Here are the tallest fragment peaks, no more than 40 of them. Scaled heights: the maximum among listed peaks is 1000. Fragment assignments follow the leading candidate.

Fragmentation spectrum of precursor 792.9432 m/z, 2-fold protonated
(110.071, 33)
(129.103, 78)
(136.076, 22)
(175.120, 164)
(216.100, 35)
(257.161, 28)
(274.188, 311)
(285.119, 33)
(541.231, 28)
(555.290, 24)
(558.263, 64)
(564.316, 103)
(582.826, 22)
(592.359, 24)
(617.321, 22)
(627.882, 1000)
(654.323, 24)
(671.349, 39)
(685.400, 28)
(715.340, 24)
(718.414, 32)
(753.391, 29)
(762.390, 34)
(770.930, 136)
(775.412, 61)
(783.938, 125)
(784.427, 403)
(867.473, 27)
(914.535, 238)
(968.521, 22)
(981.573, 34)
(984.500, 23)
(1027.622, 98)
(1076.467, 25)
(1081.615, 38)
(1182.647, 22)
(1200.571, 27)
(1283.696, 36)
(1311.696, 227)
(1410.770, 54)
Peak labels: 175.120 is y(1), 274.188 is y(2), 718.414 is y(6), 914.535 is y(8), 1027.622 is y(9), 592.359 is y(10)++, 627.882 is y(11)++, 685.400 is y(12)++, 216.100 is b(2), 558.263 is b(5), 671.349 is b(6), 867.473 is b(8), 968.521 is b(9), 1081.615 is b(10), 1182.647 is b(11), 1311.696 is b(12), 1410.770 is b(13), 257.161 is y(2)-NH3, 541.231 is b(5)-NH3, 654.323 is b(6)-NH3, 582.826 is b(11)-H2O++, 1283.696 is a(12), 783.938 is precursor-H2O++, 784.427 is precursor-NH3++
Best candidate: NTDARLPVTLTEVR
Confidence: secure
Modifications: none | Molecular formula: C67H117N21O23 | Calculated monoisotopic mass: 1583.8631 Da | Precursor mass error: +5.5 ppm | Backbone bonds with an ion: 11 of 13 | Protein: Conserved domain protein (DVU_2787, Q727R8) | Location: 59-72 | Protein's organism: Nitratidesulfovibrio vulgaris

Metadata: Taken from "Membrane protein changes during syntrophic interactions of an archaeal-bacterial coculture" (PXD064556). Species in the dataset: Nitratidesulfovibrio vulgaris str. Hildenborough and Methanococcus maripaludis S2. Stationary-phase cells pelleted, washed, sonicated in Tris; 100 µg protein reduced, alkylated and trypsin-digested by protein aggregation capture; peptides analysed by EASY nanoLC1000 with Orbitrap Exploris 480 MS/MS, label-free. Sample details: material: whole cells; medium: CCMA medium, anaerobic, 37 °C; time: stationary phase. Proteins were cut into peptides with trypsin. The instrument in this experiment was Orbitrap Exploris 480; ions were fragmented by HCD.